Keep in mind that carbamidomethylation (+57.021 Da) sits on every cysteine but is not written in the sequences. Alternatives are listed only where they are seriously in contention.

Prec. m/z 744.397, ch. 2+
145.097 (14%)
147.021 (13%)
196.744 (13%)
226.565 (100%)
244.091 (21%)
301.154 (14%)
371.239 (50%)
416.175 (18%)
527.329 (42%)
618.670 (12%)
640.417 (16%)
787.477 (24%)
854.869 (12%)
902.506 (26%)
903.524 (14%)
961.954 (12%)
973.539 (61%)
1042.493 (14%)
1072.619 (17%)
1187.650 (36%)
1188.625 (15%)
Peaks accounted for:
m/z 371.239: y3
m/z 527.329: y5
m/z 640.417: y6
m/z 787.477: y7
m/z 902.506: y8
m/z 973.539: y9
m/z 1072.619: y10
m/z 1187.650: y11
m/z 301.154: b3
m/z 416.175: b4
m/z 145.097: a2
m/z 244.091: internal QD
Candidate: TAQDVADFLGVPVR (very strong)
Modifications: none
Molecular formula: C66H106N18O21
Taxon: Fervidobacterium gondwanense
Measured neutral mass: 1486.779 Da
Order taken from the database: T1-Q3, G10-V11, P12-R14

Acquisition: This one is from Fervidobacterium gondwanense DSM 13020. The sample: strain: DSM 13020; genome: CP126501. Digestion protease: trypsin. The data come from Orbitrap Exploris 480.